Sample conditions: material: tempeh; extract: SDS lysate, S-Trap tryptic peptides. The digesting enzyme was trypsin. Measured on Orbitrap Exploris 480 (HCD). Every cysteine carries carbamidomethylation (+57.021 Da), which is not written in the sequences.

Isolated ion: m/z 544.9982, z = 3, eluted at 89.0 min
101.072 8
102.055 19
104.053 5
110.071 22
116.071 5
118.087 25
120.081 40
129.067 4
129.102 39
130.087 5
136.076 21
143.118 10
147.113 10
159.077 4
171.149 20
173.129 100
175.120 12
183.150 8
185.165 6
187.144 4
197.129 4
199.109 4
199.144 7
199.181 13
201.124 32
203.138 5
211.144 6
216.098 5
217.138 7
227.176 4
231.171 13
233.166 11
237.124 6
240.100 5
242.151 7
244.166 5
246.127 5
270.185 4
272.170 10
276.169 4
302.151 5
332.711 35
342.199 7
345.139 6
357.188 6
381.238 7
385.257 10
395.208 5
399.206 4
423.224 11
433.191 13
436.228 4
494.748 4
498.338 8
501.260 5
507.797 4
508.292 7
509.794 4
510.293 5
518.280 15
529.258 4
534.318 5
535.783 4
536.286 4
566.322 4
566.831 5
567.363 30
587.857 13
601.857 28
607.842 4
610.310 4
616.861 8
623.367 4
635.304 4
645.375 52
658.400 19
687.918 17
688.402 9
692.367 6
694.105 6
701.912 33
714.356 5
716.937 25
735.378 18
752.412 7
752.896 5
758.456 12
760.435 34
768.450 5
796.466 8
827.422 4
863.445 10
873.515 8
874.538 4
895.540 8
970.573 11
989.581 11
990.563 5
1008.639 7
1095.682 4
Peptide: SLASRLPAVLSHGIIV (prob. 99%)
PTMs: none
Bond coverage: 7 of 15
Observed mass: 1631.973 Da
Order taken from the database: S1-L2, A3-A8, L10-H12
Matched peaks:
* 110.071 = Imm-H
* 118.087 = y1
* 173.129 = a2
* 201.124 = b2
* 231.171 = y2
* 244.166 = a3
* 395.208 = int. LSHG
* 616.861 = b12^2
* 645.375 = b13^2
* 701.912 = b14^2
* 716.937 = y14^2
* 758.456 = b15^2
* 796.466 = b8
* 895.540 = b9